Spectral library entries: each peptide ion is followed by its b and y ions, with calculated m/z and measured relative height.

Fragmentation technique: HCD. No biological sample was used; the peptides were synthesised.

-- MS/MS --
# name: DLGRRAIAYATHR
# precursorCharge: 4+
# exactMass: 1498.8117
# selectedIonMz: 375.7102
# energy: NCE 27
Peak,m/z,Relative intensity,Ion
1,156.593,18,y2++
2,175.119,31,y1
3,207.116,19,y3++
4,229.118,2,b2
5,242.635,7,y4++
6,299.675,3,b5++
7,312.178,63,y2
8,324.167,2,y5++
9,335.193,3,b6++
10,359.685,1,y6++
11,391.735,18,b7++
12,396.888,1,b11+++
13,413.226,59,y3
14,424.574,2,y11+++
15,427.254,100,b8++
16,442.574,2,b12+++
17,484.263,24,y4
18,508.785,98,b9++
19,544.304,43,b10++
20,594.828,5,b11++
21,647.326,3,y5
22,718.363,2,y6

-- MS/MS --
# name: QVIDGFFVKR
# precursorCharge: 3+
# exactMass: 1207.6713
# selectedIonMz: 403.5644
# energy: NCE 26
Peak,m/z,Relative intensity,Ion
1,175.119,11,y1
2,201.645,2,y3++
3,228.134,3,b2
4,275.179,13,y4++
5,303.214,11,y2
6,348.713,6,y5++
7,377.224,48,y6++
8,402.282,27,y3
9,434.737,100,y7++
10,491.279,64,y8++
11,540.814,7,y9++
12,549.351,42,y4
13,696.419,3,y5
14,753.441,12,y6
15,868.468,15,y7

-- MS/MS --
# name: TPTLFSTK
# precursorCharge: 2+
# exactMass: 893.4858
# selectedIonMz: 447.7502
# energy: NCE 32
Peak,m/z,Relative intensity,Ion
1,147.113,21,y1
2,199.108,26,b2
3,248.160,10,y2
4,300.155,4,b3
5,335.193,21,y3
6,397.226,100,y7++
7,413.239,1,b4
8,482.261,36,y4
9,595.345,34,y5
10,696.393,69,y6
11,793.445,23,y7

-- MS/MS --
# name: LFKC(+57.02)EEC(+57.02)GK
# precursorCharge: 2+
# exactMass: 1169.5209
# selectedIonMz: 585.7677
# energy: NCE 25
Peak,m/z,Relative intensity,Ion
1,147.113,4,y1
2,204.134,7,y2
3,261.160,16,b2
4,364.165,12,y3
5,389.255,4,b3
6,455.691,100,y7++
7,493.208,8,y4
8,529.226,63,y8++
9,549.285,6,b4
10,622.250,11,y5
11,678.328,4,b5
12,782.281,65,y6
13,807.371,6,b6
14,910.376,54,y7
15,967.401,3,b7
16,1024.423,4,b8
17,1057.444,6,y8

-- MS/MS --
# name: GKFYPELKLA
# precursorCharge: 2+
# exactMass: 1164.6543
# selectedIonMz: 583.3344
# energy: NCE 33
Peak,m/z,Relative intensity,Ion
1,186.124,82,b2
2,203.139,29,y2
3,331.234,26,y3
4,333.192,55,b3
5,335.710,7,y6++
6,444.318,20,y4
7,496.255,52,b4
8,538.811,13,b9++
9,573.361,5,y5
10,670.413,100,y6
11,722.351,11,b6
12,833.477,33,y7
13,835.435,28,b7
14,963.530,18,b8
15,980.545,28,y8

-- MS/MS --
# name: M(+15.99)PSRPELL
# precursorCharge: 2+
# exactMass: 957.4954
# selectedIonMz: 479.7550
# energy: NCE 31
Peak,m/z,Relative intensity,Ion
1,132.102,75,y1
2,245.095,12,b2
3,245.186,16,y2
4,357.666,15,b6++
5,406.237,15,y7++
6,414.208,8,b7++
7,488.229,12,b4
8,627.382,9,y5
9,714.324,29,b6
10,714.414,33,y6
11,811.467,100,y7
12,827.408,25,b7

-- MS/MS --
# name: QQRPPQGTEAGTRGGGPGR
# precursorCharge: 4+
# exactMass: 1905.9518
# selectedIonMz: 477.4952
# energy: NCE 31
Peak,m/z,Relative intensity,Ion
1,175.119,8,y1
2,304.169,10,b5++
3,368.198,3,b6++
4,407.718,23,y9++
5,443.236,72,y5
6,498.918,8,y16+++
7,500.258,10,y6
8,507.757,54,y11++
9,550.952,41,y17+++
10,558.281,23,y12++
11,559.280,3,b17+++
12,578.287,13,b18+++
13,586.792,100,y13++
14,593.638,23,y18+++
15,607.331,10,b5
16,650.821,10,y14++
17,699.348,3,y15++

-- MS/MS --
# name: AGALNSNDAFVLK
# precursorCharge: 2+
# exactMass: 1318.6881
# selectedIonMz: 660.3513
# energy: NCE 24
Peak,m/z,Relative intensity,Ion
1,129.066,5,b2
2,147.113,17,y1
3,200.103,44,b3
4,260.197,24,y2
5,313.187,18,b4
6,359.265,13,y3
7,427.230,10,b5
8,504.261,4,y9++
9,506.334,8,y4
10,514.262,3,b6
11,560.803,17,y10++
12,577.371,8,y5
13,596.322,4,y11++
14,624.833,3,y12++
15,692.398,11,y6
16,743.332,2,b8
17,806.441,25,y7
18,814.369,1,b9
19,893.473,58,y8
20,961.437,1,b10
21,1007.516,100,y9
22,1060.506,4,b11
23,1120.600,13,y10
24,1173.590,3,b12
25,1191.637,2,y11

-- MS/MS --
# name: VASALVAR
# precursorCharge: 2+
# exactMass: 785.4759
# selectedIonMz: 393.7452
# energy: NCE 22
Peak,m/z,Relative intensity,Ion
1,171.113,48,b2
2,175.119,2,y1
3,229.658,2,y4++
4,246.156,4,y2
5,258.145,6,b3
6,308.692,4,y6++
7,329.182,2,b4
8,344.211,2,y7++
9,345.224,15,y3
10,442.266,2,b5
11,458.309,21,y4
12,529.346,13,y5
13,616.378,100,y6
14,687.415,26,y7

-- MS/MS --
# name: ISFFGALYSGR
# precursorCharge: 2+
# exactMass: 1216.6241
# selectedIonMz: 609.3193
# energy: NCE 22
Peak,m/z,Relative intensity,Ion
1,201.123,28,b2
2,232.140,6,y2
3,319.172,15,y3
4,348.192,19,b3
5,435.727,5,y8++
6,482.236,44,y4
7,495.260,13,b4
8,509.261,54,y9++
9,552.282,8,b5
10,552.777,6,y10++
11,595.320,78,y5
12,623.319,20,b6
13,666.357,23,y6
14,723.378,100,y7
15,736.403,7,b7
16,870.447,59,y8
17,899.466,3,b8
18,1017.515,37,y9
19,1104.547,29,y10